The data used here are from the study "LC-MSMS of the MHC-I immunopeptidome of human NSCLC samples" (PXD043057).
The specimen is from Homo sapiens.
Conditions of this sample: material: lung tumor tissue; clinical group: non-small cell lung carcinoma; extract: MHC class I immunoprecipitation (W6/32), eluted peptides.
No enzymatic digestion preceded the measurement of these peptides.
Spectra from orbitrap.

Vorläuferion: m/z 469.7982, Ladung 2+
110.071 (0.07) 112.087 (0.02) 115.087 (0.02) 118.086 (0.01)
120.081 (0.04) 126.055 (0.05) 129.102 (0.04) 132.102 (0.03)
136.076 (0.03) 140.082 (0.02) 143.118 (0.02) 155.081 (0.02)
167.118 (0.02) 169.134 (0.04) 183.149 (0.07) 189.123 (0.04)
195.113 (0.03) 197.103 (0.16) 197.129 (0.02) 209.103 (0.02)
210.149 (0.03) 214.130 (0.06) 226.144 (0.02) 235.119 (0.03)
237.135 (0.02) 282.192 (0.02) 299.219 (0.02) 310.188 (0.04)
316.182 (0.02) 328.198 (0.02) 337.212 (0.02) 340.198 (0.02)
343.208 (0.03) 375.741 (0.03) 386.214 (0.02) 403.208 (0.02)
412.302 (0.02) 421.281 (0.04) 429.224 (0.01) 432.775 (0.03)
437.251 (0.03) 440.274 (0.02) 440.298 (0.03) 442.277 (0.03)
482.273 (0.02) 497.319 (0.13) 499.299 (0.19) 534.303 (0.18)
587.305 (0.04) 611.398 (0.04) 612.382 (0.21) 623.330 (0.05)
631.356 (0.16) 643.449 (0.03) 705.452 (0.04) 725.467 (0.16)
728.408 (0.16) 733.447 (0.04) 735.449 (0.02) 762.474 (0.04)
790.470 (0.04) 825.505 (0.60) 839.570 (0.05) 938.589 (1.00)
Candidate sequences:
1) GRILGPRGL | 0.99
Elemental formula: C41H75N15O10
Calculated monoisotopic mass: 937.5821 Da
Mass error: -0.3 ppm
Bonds covered: 6 of 8
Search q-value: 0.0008
Source protein: KH domain-containing RNA-binding protein QKI (QKI, Q96PU8)
Location: 100-108
Protein's organism: Homo sapiens
Observed mass: 937.582 Da
Ions assigned: parent = 938.589, y6 = 612.382, y5 = 499.299, b2-17 = 197.103, y7 = 725.467, b5 = 497.319, b2 = 214.130, b3-17 = 310.188, b7-17 = 733.447, y2 = 189.123, b8-17 = 790.470, b7^2 = 375.741, y1 = 132.102, b4 = 440.298, y8-17^2 = 432.775, y4 = 442.277, a4 = 412.302, immonium R-17 = 112.087, y5-17 = 482.273, a3 = 299.219, y3-17 = 328.198